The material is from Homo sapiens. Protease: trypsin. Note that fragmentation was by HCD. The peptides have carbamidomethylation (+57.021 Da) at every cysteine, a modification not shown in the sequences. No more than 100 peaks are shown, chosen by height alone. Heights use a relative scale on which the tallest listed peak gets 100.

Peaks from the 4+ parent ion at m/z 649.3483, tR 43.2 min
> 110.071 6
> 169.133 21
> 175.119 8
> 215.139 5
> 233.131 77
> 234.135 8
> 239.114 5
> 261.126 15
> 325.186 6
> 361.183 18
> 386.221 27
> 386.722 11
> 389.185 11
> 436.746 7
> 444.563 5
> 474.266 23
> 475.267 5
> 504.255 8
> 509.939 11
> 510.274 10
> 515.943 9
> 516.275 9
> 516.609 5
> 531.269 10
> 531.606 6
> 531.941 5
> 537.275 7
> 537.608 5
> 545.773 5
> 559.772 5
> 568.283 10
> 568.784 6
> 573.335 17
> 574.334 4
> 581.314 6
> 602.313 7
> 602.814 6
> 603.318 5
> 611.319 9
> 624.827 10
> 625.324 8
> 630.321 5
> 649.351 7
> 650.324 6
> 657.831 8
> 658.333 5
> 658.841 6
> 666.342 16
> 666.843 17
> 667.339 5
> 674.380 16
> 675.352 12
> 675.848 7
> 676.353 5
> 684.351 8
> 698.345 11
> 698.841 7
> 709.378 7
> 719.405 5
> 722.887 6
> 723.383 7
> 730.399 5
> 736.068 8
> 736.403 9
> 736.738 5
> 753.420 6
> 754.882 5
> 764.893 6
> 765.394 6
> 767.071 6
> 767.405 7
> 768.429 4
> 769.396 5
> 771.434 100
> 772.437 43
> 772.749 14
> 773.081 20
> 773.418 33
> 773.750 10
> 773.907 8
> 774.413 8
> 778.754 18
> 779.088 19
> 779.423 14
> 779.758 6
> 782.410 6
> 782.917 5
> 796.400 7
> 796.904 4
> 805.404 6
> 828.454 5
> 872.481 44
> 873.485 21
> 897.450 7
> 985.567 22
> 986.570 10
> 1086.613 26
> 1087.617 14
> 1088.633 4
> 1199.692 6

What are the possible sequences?
M[+15.9949]IQAAVQQRDTHLTITPTVLGER, 0.99

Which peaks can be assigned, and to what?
[(175.119, "y(1)+"), (361.183, "y(3)+"), (474.266, "y(4)+"), (573.335, "y(5)+"), (674.380, "y(6)+"), (771.434, "y(7)+"), (386.221, "y(7)++"), (872.481, "y(8)+"), (436.746, "y(8)++"), (985.567, "y(9)+"), (1086.613, "y(10)+"), (1199.692, "y(11)+"), (719.405, "y(13)++"), (736.068, "y(20)+++"), (778.754, "y(21)+++"), (261.126, "b(2)+"), (389.185, "b(3)+"), (630.321, "b(6)+"), (698.345, "b(12)++"), (754.882, "b(13)++"), (805.404, "b(14)++"), (537.275, "b(14)+++"), (753.420, "y(7)-H2O+"), (325.186, "b(3)-CH4SO+"), (796.400, "b(14)-H2O++"), (233.131, "a(2)+"), (649.351, "precursor++++"), (215.139, "internal-LT"), (239.114, "internal-TH"), (110.071, "imm. H"), (234.135, "a(2)+ 13C"), (386.722, "y(7)++ 13C"), (475.267, "y(4)+ 13C"), (537.608, "b(14)+++ 13C"), (574.334, "y(5)+ 13C"), (698.841, "b(12)++ 13C"), (736.403, "y(20)+++ 13C"), (736.738, "y(20)+++ 13C2"), (772.437, "y(7)+ 13C"), (779.088, "y(21)+++ 13C"), (779.423, "y(21)+++ 13C2"), (779.758, "y(21)+++ 13C3"), (796.904, "b(14)-H2O++ 13C"), (873.485, "y(8)+ 13C"), (986.570, "y(9)+ 13C"), (1087.617, "y(10)+ 13C")]

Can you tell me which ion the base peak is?
The signal at m/z 771.434 corresponds to y(7)+, namely the last 7 residues (PTVLGER), charge 1+.